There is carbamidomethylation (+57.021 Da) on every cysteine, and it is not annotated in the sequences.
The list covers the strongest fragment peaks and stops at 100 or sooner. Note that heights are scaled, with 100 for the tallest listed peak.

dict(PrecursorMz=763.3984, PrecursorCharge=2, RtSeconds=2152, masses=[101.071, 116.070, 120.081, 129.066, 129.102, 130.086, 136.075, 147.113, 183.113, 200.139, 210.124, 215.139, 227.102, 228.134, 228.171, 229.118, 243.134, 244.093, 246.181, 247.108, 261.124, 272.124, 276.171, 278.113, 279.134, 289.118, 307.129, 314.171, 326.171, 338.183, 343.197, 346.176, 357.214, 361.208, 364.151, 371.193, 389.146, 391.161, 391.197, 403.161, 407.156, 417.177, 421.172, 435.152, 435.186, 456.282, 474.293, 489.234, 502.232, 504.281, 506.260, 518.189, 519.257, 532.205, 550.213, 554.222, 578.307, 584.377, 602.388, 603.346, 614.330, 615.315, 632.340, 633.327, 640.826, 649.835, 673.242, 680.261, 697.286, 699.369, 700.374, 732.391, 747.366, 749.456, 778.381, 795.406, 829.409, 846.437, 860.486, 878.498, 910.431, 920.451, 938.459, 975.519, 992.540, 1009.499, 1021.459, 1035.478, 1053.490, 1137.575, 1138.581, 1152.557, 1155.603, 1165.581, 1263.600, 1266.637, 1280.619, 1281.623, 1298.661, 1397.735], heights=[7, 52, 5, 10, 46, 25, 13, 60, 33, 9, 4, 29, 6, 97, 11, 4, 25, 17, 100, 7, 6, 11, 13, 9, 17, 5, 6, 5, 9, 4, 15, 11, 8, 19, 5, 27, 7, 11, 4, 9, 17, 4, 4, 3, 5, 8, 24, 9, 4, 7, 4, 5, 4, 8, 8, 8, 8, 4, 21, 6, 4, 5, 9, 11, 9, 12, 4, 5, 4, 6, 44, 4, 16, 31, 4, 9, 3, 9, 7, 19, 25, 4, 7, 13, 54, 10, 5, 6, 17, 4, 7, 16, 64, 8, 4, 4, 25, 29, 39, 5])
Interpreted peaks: 101.071 [a2] | 120.081 [Imm-F] | 129.066 [b2] | 129.102 [y1-H2O] | 130.086 [y1-NH3] | 136.075 [Imm-Y] | 147.113 [y1] | 200.139 [a3] | 210.124 [b3-H2O] | 215.139 [internal-VE[Methyl]-CO] | 228.134 [b3] | 228.171 [y2-H2O] | 229.118 [internal-LD] | 243.134 [internal-VE[Methyl]] | 244.093 [internal-NE] | 246.181 [y2] | 276.171 [internal-FK] | 278.113 [internal-YN] | 279.134 [internal-E[Methyl]Y-CO] | 289.118 [internal-E[Methyl]Y-H2O] | 307.129 [internal-E[Methyl]Y] | 314.171 [internal-AVE[Methyl]] | 343.197 [y3-H2O] | 357.214 [internal-KLD] | 361.208 [y3] | 371.193 [b4] | 389.146 [internal-YNE-H2O] | 391.161 [internal-NEF] | 403.161 [internal-E[Methyl]YN-H2O] | 407.156 [internal-YNE] | 421.172 [internal-E[Methyl]YN] | 456.282 [y4-H2O] | 474.293 [y4] | 504.281 [internal-FKLD] | 519.257 [internal-NEFK] | 550.213 [internal-E[Methyl]YNE] | 554.222 [internal-YNEF] | 578.307 [y9(2+)] | 584.377 [y5-H2O] | 602.388 [y5] | 640.826 [y10-H2O(2+)] | 649.835 [y10(2+)] | 699.369 [y11(2+)] | 749.456 [y6] | 860.486 [y7-H2O] | 878.498 [y7] | 975.519 [y8-NH3] | 992.540 [y8] | 1035.478 [b9-NH3] | 1138.581 [y9-NH3] | 1155.603 [y9] | 1165.581 [b10] | 1263.600 [b11-NH3] | 1280.619 [b11] | 1281.623 [b11 iso1] | 1298.661 [y10] | 1397.735 [y11]
Best match: GAVE[Methyl]YNEFKLDVK
Chance of being right: 90%
Could also be: none found
Mods: methylation on E4 | Theoretical neutral mass: 1524.7824 Da | Mass error: -0.1 ppm | Cleavages seen: 11 of 12 | Observed mass: 1524.782 Da | Order taken from the database: G1-A2

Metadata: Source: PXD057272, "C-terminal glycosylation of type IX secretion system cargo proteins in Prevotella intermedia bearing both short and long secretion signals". Material from Prevotella intermedia ATCC 25611 = DSM 20706 was analysed. Sample conditions: strain: ATCC 25611; medium: brain-heart infusion and tryptic soy broth with hemin, vitamin K and cysteine; time: 24 h growth. Protein cleavage by trypsin. The data come from Orbitrap Fusion Lumos.